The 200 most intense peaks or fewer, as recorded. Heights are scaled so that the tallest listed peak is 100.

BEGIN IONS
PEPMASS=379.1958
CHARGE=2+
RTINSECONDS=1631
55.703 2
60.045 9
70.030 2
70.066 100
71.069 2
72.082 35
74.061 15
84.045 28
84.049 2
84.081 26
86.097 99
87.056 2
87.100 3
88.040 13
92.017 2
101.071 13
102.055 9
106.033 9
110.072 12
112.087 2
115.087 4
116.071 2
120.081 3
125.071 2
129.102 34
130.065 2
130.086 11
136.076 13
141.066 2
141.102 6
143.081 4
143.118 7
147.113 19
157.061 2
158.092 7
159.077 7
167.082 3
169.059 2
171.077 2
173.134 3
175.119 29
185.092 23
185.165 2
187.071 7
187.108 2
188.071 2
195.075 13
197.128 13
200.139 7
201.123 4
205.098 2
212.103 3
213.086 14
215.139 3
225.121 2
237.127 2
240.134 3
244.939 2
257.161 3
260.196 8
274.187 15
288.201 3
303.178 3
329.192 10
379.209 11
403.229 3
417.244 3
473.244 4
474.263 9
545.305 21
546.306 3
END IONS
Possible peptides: {"DPAAEVR": "95%"}
Elemental formula: C31H52N10O12; Calculated mass: 756.3766 Da; Share of listed intensity explained: 44%; Backbone bonds with an ion: 5 of 6; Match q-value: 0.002; Stretches of unproven order: D1-P2
Fragment annotation: 70.066 [imm. P] | 71.069 [imm. P iso1] | 72.082 [imm. V] | 84.045 [imm. E-H2O] | 88.040 [a1] | 102.055 [imm. E] | 112.087 [imm. R-NH3] | 158.092 [y1-NH3] | 175.119 [y1] | 185.092 [a2] | 195.075 [b2-H2O] | 213.086 [b2] | 240.134 [int PAA] | 257.161 [y2-NH3] | 274.187 [y2] | 403.229 [y3] | 474.263 [y4] | 545.305 [y5] | 546.306 [y5 iso1]

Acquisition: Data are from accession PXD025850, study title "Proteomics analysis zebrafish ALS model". This one is from Danio rerio. Experimental condition: material: whole larvae; time: 6 days post fertilization. The peptides come from proteins digested with trypsin. For these measurements the instrument was Q Exactive.